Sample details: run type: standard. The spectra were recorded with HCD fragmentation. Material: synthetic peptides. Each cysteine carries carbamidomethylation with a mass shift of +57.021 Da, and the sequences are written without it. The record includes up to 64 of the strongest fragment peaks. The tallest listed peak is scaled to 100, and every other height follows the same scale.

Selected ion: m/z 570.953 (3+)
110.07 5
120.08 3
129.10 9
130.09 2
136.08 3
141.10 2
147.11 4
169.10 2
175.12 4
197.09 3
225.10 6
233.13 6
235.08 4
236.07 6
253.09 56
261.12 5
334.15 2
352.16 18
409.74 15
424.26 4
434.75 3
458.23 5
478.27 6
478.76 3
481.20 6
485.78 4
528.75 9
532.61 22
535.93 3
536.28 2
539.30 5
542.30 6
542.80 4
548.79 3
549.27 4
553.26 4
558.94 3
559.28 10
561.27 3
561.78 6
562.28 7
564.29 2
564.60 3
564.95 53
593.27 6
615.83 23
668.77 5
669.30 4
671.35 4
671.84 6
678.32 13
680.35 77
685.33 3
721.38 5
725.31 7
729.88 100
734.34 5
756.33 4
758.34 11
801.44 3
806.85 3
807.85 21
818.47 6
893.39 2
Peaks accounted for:
175.12 → y(1) +R
818.47 → y(7)
409.74 → y(7)++
478.27 → y(8)++ +H
615.83 → y(10)++ +FQ
680.35 → y(11)++ +E
729.88 → y(12)++ +V
532.61 → y(13)+++ +H
253.09 → b(2) +DH
352.16 → b(3) +V
481.20 → b(4) +E
756.33 → b(6) +FQ
893.39 → b(7) +H
801.44 → y(7)-NH3
671.35 → y(11)-H2O++
671.84 → y(11)-NH3++
721.38 → y(12)-NH3++
235.08 → b(2)-H2O
334.15 → b(3)-H2O
225.10 → a(2)
564.95 → prec-H2O+++
110.07 → immonium H
120.08 → immonium F
Suggested sequence: DHVEFQHPSFVRGR
Estimated confidence: near certain, 99%
Runners-up: none close
Chemical formula: C76H111N25O21
Theoretical neutral mass: 1709.8386 Da
Matched intensity: 67%
Bond coverage: 7 of 13
Neutral mass: 1709.837 Da